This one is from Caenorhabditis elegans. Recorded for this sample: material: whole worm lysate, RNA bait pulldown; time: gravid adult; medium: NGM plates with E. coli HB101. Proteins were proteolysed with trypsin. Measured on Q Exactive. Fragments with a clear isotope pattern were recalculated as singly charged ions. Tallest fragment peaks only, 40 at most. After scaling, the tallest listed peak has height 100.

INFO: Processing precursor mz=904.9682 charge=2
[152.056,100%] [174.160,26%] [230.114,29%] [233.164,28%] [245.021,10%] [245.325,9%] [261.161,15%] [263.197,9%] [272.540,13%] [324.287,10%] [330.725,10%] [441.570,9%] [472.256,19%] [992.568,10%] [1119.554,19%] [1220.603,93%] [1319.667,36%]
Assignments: 1119.55 (y11), 1220.60 (y12), 1319.67 (y13), 261.16 (b2), 472.26 (b4-H2O), 233.16 (a2), 230.11 (int. TQ)
Candidate peptides:
  IFTQVTSEN[+0.9840]GVVAESVK - 0.75
  another sequence or form - 0.25